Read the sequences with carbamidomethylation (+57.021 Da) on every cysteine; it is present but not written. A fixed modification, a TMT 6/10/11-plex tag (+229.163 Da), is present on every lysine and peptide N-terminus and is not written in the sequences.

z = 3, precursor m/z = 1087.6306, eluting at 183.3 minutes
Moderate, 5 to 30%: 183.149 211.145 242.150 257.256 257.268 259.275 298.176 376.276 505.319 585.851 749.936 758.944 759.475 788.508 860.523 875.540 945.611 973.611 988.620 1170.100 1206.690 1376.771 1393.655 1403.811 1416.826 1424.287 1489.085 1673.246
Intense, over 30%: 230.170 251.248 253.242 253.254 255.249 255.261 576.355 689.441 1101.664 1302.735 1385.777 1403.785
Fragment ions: 183.149 int. PI-CO, 211.145 int. PI, 230.170 intact tag, 242.150 int. IQ, 298.176 int. LSP, 376.276 y1, 505.319 y2, 576.355 y3, 585.851 b7-H2O 2+, 689.441 y4, 749.936 b10-H2O 2+, 758.944 b10 2+, 759.475 b3, 788.508 y5, 860.523 b4, 875.540 y6, 945.611 a5, 973.611 b5, 988.620 y7, 1101.664 b6, 1206.690 y9, 1302.735 b8, 1385.777 b9-H2O, 1403.785 b9, 1416.826 y11
Peptide call: GKDTIQSNTIQLSPISMLSVIAEK (99%)
Formula: C135[13C]12H253N32[15N]3O44S
Precursor error: +0.9 ppm
Share of listed intensity explained: 55%
Bonds covered: 16 of 23
Protein match: Obscurin-RhoGEF (MGAL_10B050380, A0A8B6D3Z8)
Organism: Mytilus galloprovincialis
Residues the ladder does not order: G1-D3, S7-N8, Q11-S13, P14-I15, S16-M17

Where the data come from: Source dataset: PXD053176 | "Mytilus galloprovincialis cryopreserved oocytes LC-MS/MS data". Source organism: Mytilus galloprovincialis. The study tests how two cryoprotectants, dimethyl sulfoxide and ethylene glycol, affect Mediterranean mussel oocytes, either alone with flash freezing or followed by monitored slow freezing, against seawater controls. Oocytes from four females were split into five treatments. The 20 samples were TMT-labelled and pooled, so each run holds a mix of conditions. Experimental condition: material: oocytes; multiplexed conditions: seawater control, DMSO 1.5 M, ethylene glycol 1.5 M, each cryoprotectant with flash freezing or monitored slow freezing; fraction: 8. Protein digestion was performed with trypsin. The instrument in this experiment was LTQ Orbitrap Elite.